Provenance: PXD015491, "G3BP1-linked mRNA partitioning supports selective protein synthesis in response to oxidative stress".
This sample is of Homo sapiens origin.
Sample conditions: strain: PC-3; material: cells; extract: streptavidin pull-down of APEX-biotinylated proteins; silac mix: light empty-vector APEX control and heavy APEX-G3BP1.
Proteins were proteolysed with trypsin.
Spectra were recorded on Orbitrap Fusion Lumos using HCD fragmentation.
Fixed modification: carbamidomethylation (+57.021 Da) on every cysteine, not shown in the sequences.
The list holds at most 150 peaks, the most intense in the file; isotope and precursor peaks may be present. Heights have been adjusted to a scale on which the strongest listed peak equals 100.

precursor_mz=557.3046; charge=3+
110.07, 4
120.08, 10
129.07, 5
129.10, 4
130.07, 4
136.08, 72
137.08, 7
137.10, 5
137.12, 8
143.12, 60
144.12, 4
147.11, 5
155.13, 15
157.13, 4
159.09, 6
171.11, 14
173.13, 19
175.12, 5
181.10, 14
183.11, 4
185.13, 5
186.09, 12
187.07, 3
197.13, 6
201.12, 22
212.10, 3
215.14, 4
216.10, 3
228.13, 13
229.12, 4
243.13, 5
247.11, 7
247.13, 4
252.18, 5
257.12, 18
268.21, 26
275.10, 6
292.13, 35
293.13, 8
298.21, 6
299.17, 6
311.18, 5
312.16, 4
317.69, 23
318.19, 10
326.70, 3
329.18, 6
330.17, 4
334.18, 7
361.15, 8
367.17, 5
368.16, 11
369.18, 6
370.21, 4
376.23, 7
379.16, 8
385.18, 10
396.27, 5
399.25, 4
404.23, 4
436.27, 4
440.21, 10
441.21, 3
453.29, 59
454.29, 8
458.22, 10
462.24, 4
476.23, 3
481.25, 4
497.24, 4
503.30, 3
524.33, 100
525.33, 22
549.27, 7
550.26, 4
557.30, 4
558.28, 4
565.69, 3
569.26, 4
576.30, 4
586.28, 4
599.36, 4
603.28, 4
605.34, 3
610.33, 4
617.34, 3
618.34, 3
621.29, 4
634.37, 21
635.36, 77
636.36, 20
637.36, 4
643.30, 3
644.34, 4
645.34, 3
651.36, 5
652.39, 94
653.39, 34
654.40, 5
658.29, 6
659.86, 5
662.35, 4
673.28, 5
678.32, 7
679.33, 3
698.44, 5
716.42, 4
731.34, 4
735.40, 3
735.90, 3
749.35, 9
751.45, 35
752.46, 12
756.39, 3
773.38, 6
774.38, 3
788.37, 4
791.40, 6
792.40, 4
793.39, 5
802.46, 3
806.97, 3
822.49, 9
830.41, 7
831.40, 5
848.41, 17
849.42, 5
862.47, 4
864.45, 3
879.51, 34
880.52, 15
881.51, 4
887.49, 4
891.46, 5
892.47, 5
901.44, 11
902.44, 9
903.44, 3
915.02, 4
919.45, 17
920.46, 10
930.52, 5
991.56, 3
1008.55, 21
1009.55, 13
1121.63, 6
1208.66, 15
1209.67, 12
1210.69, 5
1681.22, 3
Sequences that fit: {"GIYQSLEGAVQAGQLK(+8.01)": "99%"}
Precursor error: -0.4 ppm; Cleavages seen: 14 of 15; Species: Homo sapiens; Residues the ladder does not order: G1-I2
Fragment assignments: {"129.07": "int. GA", "136.08": "Y immonium", "137.08": "Y immonium 13C", "137.12": "y1-H2O", "143.12": "a2", "144.12": "a2 13C", "155.13": "y1", "171.11": "b2", "173.13": "int. SL-CO", "183.11": "int. SL-H2O", "186.09": "int. GQ", "187.07": "int. EG", "201.12": "int. SL", "215.14": "int. LE-CO", "216.10": "int. QS", "228.13": "int. VQ", "243.13": "int. LE", "257.12": "int. QAG", "268.21": "y2", "292.13": "int. YQ", "293.13": "int. YQ 13C", "299.17": "int. AVQ", "312.16": "int. SLE-H2O", "326.70": "y6(2+)", "329.18": "int. QSL", "330.17": "int. SLE", "334.18": "b3", "361.15": "int. YQS-H2O", "376.23": "y7(2+)", "379.16": "int. YQS", "385.18": "int. QAGQ", "396.27": "y3", "436.27": "y4-NH3", "453.29": "y4", "454.29": "y4 13C", "458.22": "int. QSLE", "462.24": "b4", "524.33": "y5", "525.33": "y5 13C", "549.27": "b5", "557.30": "p(3+)", "635.36": "y6-NH3", "636.36": "y6-NH3 13C", "637.36": "y6-NH3 13C2", "644.34": "b6-H2O", "652.39": "y6", "653.39": "y6 13C", "654.40": "y6 13C2", "659.86": "y13-H2O(2+)", "662.35": "b6", "751.45": "y7", "752.46": "y7 13C", "773.38": "b7-H2O", "774.38": "b7-H2O 13C", "791.40": "b7", "792.40": "b7 13C", "822.49": "y8", "830.41": "b8-H2O", "831.40": "b8-NH3", "848.41": "b8", "849.42": "b8 13C", "862.47": "y9-NH3", "879.51": "y9", "880.52": "y9 13C", "901.44": "b9-H2O", "902.44": "b9-H2O 13C", "919.45": "b9", "920.46": "b9 13C", "1008.55": "y10", "1009.55": "y10 13C", "1121.63": "y11", "1208.66": "y12", "1209.67": "y12 13C"}